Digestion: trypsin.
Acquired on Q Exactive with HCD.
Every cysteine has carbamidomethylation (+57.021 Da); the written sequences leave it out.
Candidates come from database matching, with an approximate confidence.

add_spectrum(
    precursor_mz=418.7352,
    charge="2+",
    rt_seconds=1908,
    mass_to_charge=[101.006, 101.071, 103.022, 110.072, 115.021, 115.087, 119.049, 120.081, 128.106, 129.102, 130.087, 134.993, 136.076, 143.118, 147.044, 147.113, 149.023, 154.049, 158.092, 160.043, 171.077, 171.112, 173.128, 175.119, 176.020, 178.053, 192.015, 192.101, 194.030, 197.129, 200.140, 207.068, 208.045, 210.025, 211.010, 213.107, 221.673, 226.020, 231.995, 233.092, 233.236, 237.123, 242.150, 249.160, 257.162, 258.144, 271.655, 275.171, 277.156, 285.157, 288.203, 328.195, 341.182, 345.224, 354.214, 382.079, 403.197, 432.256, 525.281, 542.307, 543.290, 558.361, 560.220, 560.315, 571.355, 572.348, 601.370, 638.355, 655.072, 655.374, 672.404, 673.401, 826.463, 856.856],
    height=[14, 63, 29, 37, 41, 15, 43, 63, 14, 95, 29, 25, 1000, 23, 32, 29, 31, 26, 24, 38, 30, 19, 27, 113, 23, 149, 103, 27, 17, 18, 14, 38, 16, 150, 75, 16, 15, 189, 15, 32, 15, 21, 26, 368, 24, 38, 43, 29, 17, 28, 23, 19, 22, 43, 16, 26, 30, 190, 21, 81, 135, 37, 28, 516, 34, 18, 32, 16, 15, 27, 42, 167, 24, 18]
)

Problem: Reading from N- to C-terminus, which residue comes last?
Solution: It is arginine (R).

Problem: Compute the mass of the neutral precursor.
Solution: Result 835.456 Da; calc: (m/z − 1.00728) × 2.

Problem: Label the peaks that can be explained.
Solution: y(1) at 175.119 | y(2) at 288.203 | y(3) at 345.224 | y(4) at 432.256 | y(5) at 560.315 | y(6) at 673.401 | b(2) at 277.156 | y(1)-17 at 158.092 | y(3)-17 at 328.195 | y(5)-18 at 542.307 | y(5)-17 at 543.290 | y(5)-18(2+) at 271.655 | a(2) at 249.160 | internal-GL-28 at 143.118 | internal-GL at 171.112 | internal-LQ at 242.150 | internal-SGL at 258.144 | Imm-Q at 101.071 | Imm-Y at 136.076

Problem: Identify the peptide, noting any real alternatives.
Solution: YLQSGLR
ID confidence: 99%

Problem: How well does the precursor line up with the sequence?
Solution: The computed m/z is 418.7349; the error is therefore +0.8 ppm.

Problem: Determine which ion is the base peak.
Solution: The ion observed at m/z 136.076 is Imm-Y. It represents the immonium ion of tyrosine.

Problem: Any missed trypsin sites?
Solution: None were missed.